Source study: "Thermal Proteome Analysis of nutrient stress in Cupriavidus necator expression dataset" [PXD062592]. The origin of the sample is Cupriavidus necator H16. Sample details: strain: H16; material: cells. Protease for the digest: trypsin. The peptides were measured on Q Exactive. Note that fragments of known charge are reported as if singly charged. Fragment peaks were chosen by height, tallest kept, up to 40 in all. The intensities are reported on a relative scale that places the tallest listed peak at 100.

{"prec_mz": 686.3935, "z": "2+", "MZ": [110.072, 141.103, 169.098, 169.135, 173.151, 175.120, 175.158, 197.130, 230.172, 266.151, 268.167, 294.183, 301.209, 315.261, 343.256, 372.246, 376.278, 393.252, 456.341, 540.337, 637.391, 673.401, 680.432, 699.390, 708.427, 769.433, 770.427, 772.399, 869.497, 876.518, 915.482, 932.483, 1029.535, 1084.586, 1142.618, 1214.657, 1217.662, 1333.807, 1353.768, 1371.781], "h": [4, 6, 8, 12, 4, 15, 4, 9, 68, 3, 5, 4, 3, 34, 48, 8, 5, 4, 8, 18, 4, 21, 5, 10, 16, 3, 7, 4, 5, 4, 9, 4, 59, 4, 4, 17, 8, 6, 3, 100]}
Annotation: y1+ (175.120); y6+ (673.401); y9+ (932.483); y10+ (1029.535); b1+ (343.256); b5+ (699.390); b6+ (770.427); b7+ (869.497); b9+ (1084.586); a1+ (315.261); p+ (1371.781); cleaved tag (230.172)
Peptide candidates: {"[+229.1629]-LPSGDAVTNIR": "99%"}
Modifications: a TMT 6/10/11-plex tag on the N-terminus
Formula: C56[13C]4H103N16[15N]O19
Precursor mass error: +0.3 ppm
Backbone bonds with an ion: 7 of 10
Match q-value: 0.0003
Neutral mass: 1370.772 Da
Specificity: one end was not made by the enzyme
Residues the ladder does not order: S3-D5, T8-N9